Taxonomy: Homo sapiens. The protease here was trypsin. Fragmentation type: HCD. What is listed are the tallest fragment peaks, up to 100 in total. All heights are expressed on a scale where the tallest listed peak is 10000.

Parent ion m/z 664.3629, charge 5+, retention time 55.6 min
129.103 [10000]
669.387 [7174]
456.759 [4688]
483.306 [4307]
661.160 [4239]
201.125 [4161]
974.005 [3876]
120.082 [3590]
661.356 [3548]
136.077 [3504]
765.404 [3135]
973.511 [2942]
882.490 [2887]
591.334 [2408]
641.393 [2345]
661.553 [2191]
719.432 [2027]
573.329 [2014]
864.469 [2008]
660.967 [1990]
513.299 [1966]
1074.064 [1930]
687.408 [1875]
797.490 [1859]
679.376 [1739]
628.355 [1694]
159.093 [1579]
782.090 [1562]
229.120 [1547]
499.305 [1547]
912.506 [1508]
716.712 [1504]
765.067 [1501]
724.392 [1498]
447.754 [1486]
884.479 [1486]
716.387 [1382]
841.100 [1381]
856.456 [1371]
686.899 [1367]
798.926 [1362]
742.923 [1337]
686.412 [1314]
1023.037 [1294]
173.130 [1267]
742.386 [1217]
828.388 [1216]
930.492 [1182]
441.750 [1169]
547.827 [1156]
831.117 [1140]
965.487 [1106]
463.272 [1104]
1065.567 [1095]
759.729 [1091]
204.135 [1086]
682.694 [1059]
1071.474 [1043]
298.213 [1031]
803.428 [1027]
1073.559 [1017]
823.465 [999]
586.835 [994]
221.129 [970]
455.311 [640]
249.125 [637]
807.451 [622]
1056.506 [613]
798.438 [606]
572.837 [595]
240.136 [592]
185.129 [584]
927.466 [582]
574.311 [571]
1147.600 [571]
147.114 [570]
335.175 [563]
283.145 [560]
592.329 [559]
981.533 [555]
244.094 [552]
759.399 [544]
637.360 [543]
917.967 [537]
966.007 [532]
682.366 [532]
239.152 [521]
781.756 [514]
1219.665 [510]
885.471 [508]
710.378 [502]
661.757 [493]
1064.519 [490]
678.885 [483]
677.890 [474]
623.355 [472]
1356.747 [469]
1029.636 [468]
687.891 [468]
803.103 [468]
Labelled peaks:
* 147.114 = y1
* 204.135 = y2
* 335.175 = y3
* 463.272 = y4
* 591.334 = y5
* 719.432 = y6
* 882.490 = y7
* 441.750 = y7^2
* 547.827 = y9^2
* 1356.747 = y11
* 678.885 = y11^2
* 742.923 = y12^2
* 807.451 = y13^2
* 864.469 = y14^2
* 973.511 = y16^2
* 1023.037 = y17^2
* 682.366 = y17^3
* 1073.559 = y18^2
* 765.067 = y19^3
* 841.100 = y21^3
* 483.306 = b5
* 669.387 = b6
* 797.490 = b7
* 912.506 = b8
* 456.759 = b8^2
* 513.299 = b9^2
* 586.835 = b10^2
* 637.360 = b11^2
* 686.899 = b12^2
* 981.533 = b17^2
* 129.103 = y1-18
* 574.311 = y5-17
* 798.438 = y13-18^2
* 798.926 = y13-17^2
* 447.754 = b8-18^2
* 628.355 = b11-18^2
* 677.890 = b12-18^2
* 455.311 = a5
* 641.393 = a6
* 660.967 = p-17^5
* 173.130 = internal TV-28
* 201.125 = internal TV
* 221.129 = internal FT-28
* 229.120 = internal DI
* 244.094 = internal NE
* 249.125 = internal FT
* 120.082 = Imm-F
* 136.077 = Imm-Y
* 159.093 = Imm-W
* 765.404 = y19^3 M+1
* 974.005 = y16^2 M+1
* 1074.064 = y18^2 M+1
Possible identities:
1. GRVGLWKDIFTVSMNEKFDLVYKQKMGK 0.99
Modifications: none; Calculated monoisotopic mass: 3316.7464 Da; Precursor mass error: +9.5 ppm; Share of listed intensity explained: 66%; Backbone bonds with an ion: 20 of 27; Measured neutral mass: 3316.778 Da